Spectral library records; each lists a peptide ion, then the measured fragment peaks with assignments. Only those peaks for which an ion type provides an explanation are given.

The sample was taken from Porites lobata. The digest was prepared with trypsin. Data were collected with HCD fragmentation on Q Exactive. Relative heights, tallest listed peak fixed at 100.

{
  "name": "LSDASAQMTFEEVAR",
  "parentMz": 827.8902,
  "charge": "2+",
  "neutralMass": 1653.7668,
  "m_z": [1339.634, 1268.595, 1181.563, 1110.526, 1093.496, 1092.520, 982.465, 851.425, 750.377, 474.268, 456.209, 387.187, 359.193, 316.150, 300.155, 298.140, 277.118, 274.104, 249.124, 246.156, 229.118, 201.123, 187.071, 183.113, 175.119, 173.129, 159.076, 120.081],
  "int": [6, 42, 27, 44, 7, 11, 44, 30, 23, 10, 11, 7, 10, 33, 11, 19, 7, 17, 11, 12, 15, 30, 10, 12, 27, 17, 7, 100],
  "annotation": ["y12", "y11", "y10", "y9", "y9-17", "y9-18", "y8", "y7", "y6", "y4", "b5-18", "b4", "a4", "b3", "internal EVA", "b3-18", "internal FE", "internal SDA", "internal TF", "y2", "internal EV", "b2", "internal DA", "b2-18", "y1", "a2", "internal AS", "imm F"]
}
Confidence: almost certain

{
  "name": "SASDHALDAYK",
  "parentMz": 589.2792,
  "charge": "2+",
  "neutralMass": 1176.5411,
  "m_z": [1031.440, 1019.479, 932.449, 868.379, 817.420, 797.341, 779.332, 682.317, 680.361, 609.324, 580.272, 569.232, 545.761, 510.243, 501.238, 498.195, 496.241, 470.200, 466.728, 437.215, 409.213, 381.213, 310.176, 246.108, 159.076, 147.113, 136.076, 131.082, 130.086, 129.102, 110.072, 86.097, 84.081],
  "int": [13, 16, 8, 33, 13, 31, 7, 11, 26, 13, 16, 22, 14, 39, 10, 15, 12, 11, 9, 7, 31, 39, 26, 7, 51, 100, 62, 61, 59, 73, 22, 72, 39],
  "annotation": ["b10", "y9", "y8", "b9", "y7", "b8", "b8-18", "b7", "y6", "y5", "precursor-18^2+", "b6", "y10^2+", "y9^2+", "y9-18^2+", "b5", "y4", "a5", "y8^2+", "internal DHAL", "y7^2+", "y3", "y2", "b3", "b2", "y1", "imm Y", "a2", "y1-17", "y1-18", "imm H", "imm L/I", "imm K-17"]
}
Confidence: almost certain